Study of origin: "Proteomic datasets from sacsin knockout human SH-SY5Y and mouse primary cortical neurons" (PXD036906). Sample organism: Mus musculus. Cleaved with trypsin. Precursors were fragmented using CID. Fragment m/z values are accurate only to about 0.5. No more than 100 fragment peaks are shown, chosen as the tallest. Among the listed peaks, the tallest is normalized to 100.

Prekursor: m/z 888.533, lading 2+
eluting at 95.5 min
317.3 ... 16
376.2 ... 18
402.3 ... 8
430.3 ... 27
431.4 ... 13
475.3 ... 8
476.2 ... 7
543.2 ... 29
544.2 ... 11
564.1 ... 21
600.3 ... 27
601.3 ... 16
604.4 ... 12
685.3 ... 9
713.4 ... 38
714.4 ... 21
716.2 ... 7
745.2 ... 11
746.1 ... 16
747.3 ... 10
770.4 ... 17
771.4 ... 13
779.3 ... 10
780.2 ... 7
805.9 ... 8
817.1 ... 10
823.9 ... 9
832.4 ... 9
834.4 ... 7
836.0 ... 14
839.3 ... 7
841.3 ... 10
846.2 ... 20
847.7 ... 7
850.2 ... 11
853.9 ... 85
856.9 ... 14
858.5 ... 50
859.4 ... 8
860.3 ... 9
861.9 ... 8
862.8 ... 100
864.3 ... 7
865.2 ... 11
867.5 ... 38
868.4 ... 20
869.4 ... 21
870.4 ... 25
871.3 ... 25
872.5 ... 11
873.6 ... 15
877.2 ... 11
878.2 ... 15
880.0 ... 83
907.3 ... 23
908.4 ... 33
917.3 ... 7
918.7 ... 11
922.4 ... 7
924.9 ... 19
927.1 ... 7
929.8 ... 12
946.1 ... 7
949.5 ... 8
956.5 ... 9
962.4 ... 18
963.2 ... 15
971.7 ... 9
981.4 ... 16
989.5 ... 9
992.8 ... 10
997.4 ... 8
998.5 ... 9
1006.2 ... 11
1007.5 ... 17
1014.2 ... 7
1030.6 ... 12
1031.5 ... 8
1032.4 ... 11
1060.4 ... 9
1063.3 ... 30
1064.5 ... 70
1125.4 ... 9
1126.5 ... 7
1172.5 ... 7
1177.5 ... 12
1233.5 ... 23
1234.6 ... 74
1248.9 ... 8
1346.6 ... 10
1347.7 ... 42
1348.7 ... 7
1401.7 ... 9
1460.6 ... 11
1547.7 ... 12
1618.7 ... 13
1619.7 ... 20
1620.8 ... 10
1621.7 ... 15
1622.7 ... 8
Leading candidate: (tmt)-SIIGIGVGAGAYILSR
Certainty: confident, 99%
Modified residues: a TMT 6/10/11-plex tag on the N-terminus
Elemental formula: C78[13C]4H139N20[15N]O22
Calculated monoisotopic mass: 1775.0508 Da
Matched intensity: 24%
Bond coverage: 11 of 15
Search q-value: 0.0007
Protein match: Protein NDRG3 (Ndrg3, Q9QYF9)
Residues: 131-146
Organism: Mus musculus
Order not fixed by the main ion series: G10-A11, Y12-I13, L14-R16
Matched peaks: b1 317.3; a2 402.3; b2 430.3; b3 543.2; b3 isotope 544.2; b4 600.3; a5 685.3; b5 713.4; b5 isotope 714.4; b6 770.4; y7 779.3; y7 isotope 780.2; a7 841.3; y8 850.2; b7 869.4; y9 907.3; b8-H2O 908.4; y10-NH3 989.5; b9 997.4; y11 1063.3; b11 1125.4; b11 isotope 1126.5; y13 1233.5; y14 1346.6; b13 1401.7